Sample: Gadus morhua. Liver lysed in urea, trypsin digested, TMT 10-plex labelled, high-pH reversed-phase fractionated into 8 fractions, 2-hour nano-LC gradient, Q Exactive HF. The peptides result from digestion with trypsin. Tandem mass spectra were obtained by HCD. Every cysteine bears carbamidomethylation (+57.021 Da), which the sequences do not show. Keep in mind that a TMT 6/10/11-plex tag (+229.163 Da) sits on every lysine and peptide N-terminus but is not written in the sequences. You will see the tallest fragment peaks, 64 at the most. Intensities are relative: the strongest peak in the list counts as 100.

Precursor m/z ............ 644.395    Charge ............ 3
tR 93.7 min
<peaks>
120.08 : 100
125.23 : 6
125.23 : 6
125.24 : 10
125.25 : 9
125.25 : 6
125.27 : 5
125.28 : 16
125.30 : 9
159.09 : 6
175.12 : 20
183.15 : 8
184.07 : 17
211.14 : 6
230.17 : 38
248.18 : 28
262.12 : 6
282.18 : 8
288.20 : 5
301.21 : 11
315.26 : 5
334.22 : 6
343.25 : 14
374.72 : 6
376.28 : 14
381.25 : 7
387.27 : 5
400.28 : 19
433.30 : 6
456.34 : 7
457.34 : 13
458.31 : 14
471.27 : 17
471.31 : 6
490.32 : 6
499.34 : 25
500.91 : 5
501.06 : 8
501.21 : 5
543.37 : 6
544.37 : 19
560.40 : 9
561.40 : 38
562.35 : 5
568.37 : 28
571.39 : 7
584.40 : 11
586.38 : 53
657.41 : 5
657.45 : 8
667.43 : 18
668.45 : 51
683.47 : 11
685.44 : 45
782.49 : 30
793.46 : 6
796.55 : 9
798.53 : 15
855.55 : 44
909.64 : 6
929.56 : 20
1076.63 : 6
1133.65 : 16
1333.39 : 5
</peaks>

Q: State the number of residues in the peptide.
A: Residues: 16.

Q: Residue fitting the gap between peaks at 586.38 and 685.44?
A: The gap is 99.06, which matches valine (V), residue mass 99.07.

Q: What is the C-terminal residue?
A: R = arginine.

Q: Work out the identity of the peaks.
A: y1 +R at 175.12, y2 +I at 288.20, y3 +V at 387.27, y4 +A at 458.31, y5 +L at 571.39, y6 +P at 668.45, y7 +N at 782.49, y8 +F at 929.56, y9 +F at 1076.63, y10 +G at 1133.65, b1 +A at 301.21, b2 +V at 400.28, b3 +V at 499.34, b4 +S at 586.38, b5 +V at 685.44, b6 +L at 798.53, b7 +G at 855.55, b4-18 at 568.37, b5-18 at 667.43, a5 at 657.45, internal-PL-28 at 183.15, internal-PL at 211.14, internal-FN at 262.12, internal-PLA at 282.18, internal-PLAV at 381.25, immonium F at 120.08, whole tag at 230.17

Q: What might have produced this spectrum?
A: AVVSVLGFFNPLAVIR
Match probability: 0.99

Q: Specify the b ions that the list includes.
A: b1, b2, b3, b4, b5, b6 and b7.

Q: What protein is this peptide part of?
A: (Lyso)-N-acylphosphatidylethanolamine lipase (abhd4, A0A8C4Z4D4), residues 216 to 231.

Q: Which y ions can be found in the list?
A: y1, y2, y3, y4, y5, y6, y7, y8, y9 and y10.

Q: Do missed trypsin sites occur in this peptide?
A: No, none.